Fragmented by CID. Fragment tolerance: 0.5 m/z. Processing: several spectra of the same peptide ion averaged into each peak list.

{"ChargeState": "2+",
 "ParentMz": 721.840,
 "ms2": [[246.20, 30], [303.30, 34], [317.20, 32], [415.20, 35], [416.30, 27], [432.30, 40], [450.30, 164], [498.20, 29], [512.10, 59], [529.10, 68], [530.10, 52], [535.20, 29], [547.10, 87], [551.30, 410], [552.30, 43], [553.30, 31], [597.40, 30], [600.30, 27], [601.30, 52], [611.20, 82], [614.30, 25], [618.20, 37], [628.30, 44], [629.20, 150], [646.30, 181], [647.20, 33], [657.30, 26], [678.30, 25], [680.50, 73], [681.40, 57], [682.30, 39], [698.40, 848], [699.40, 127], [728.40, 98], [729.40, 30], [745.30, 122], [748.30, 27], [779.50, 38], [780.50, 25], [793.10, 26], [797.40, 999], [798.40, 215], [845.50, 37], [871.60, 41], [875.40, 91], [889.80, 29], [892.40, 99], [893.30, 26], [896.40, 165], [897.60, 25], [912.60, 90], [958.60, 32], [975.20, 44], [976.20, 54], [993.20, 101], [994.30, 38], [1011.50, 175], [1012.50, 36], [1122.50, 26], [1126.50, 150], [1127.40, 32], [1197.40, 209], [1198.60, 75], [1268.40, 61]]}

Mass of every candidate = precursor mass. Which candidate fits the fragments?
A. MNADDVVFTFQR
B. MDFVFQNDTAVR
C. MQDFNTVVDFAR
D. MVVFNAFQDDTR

A. Totals of matched b and y ions: 18 for A, 1 for B, 4 for C and 1 for D.

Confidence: 99%
Assigned peaks: b2 246.20, y2 303.30, b3 317.20, b4-NH3 415.20, y3 450.30, b5-H2O 529.10, b5 547.10, y4 551.30, y4 isotope 552.30, a6 618.20, b6-H2O 628.30, b6-NH3 629.20, b6 646.30, b6 isotope 647.20, y5 698.40, y5 isotope 699.40, b7-NH3 728.40, b7-NH3 isotope 729.40, b7 745.30, y6-H2O 779.50, y6 797.40, y6 isotope 798.40, b8-NH3 875.40, b8 892.40, b8 isotope 893.30, y7 896.40, y7 isotope 897.60, b9 993.20, b9 isotope 994.30, y8 1011.50, y8 isotope 1012.50, b10-H2O 1122.50, y9 1126.50, y9 isotope 1127.40, y10 1197.40, y10 isotope 1198.60, b11 1268.40